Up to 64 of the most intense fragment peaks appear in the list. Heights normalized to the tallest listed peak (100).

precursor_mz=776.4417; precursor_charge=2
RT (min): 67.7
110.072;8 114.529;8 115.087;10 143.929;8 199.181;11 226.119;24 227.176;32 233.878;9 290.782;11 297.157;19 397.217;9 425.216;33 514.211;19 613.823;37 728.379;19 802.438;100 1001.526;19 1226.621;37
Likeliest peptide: LLVPQAQPPMPAQR(+6.02) - 85%
Modifications: a heavy SILAC label on R14
Chemical formula: C63[13C]6H116N20O18S
Precursor error: -0.6 ppm
Intensity explained: 75%
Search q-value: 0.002
From protein: SWI/SNF-related matrix-associated actin-dependent regulator of chromatin subfamily D member 2 (SMARCD2, Q92925)
Protein positions: 119-132
Organism: Homo sapiens
Residues the ladder does not order: P4-Q5, A6-Q7, P8-R14
Peak labels: {"802.438": "y7", "1001.526": "y9", "1226.621": "y11", "613.823": "y11²⁺", "227.176": "b2", "199.181": "a2", "226.119": "internal PQ", "297.157": "internal PQA", "425.216": "internal PQAQ"}

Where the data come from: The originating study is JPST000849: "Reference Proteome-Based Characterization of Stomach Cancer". The sample comes from Homo sapiens. Gastric cancer cell lysates mixed with a heavy SILAC-labelled reference proteome, digested, peptides fractionated, and fractions analysed by LC-MS/MS on a Q Exactive. Experimental condition: strain: SNU-1; material: cells; health: stomach cancer; fraction: fraction 7. Digestion was done with trypsin. Setup: Q Exactive, HCD.